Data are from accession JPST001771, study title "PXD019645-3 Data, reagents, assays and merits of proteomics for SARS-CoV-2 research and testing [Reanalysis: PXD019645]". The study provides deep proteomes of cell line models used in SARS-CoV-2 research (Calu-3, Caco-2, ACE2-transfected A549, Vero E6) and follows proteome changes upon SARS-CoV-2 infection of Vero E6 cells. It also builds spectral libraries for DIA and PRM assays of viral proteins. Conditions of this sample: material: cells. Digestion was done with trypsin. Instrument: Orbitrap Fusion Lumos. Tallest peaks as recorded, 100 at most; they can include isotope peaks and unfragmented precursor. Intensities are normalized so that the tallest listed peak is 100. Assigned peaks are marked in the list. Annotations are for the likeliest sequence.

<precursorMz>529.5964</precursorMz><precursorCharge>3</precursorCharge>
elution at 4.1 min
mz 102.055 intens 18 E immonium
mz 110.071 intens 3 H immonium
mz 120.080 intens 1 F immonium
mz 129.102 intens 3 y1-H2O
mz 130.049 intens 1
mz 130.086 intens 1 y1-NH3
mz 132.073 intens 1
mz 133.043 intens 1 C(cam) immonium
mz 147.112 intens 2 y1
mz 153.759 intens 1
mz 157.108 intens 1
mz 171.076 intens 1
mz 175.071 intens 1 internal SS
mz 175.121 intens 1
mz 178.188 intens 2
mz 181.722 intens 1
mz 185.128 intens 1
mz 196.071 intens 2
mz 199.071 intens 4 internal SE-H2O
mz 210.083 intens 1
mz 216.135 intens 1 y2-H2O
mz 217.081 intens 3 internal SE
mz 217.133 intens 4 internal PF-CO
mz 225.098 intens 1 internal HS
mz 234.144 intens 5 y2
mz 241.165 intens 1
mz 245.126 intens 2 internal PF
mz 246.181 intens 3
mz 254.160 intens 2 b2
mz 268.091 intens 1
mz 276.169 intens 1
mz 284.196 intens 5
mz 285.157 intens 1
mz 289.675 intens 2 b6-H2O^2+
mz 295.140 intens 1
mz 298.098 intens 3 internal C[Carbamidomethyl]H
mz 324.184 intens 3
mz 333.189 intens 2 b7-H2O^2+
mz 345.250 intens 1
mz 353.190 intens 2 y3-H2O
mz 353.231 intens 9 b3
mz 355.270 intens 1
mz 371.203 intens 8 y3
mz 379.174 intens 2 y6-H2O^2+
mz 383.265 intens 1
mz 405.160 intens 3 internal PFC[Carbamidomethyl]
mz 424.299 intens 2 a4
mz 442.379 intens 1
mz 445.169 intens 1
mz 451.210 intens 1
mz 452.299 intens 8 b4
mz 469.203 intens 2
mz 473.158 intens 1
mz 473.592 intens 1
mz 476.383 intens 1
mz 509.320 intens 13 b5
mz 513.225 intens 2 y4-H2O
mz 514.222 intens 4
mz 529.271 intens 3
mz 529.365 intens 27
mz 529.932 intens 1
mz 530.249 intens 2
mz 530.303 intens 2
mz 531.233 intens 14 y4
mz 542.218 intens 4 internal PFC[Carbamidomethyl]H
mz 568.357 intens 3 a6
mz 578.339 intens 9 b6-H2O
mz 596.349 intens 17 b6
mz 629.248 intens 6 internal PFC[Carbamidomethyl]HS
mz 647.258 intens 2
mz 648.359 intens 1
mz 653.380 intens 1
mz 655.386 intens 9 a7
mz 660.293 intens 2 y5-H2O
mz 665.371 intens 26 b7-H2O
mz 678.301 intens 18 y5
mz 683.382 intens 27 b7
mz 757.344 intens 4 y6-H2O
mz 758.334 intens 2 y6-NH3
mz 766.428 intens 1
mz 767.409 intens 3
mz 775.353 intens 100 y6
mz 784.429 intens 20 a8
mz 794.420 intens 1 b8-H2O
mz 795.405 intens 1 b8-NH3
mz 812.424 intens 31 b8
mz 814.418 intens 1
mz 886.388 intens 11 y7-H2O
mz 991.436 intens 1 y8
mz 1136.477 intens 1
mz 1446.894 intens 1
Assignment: RPVVGSSEPFC[Carbamidomethyl]HSK 0.99
Modified residues: carbamidomethylation on C11; Elemental formula: C68H107N21O21S; Calculated mass: 1585.7671 Da; Backbone bonds with an ion: 12 of 13; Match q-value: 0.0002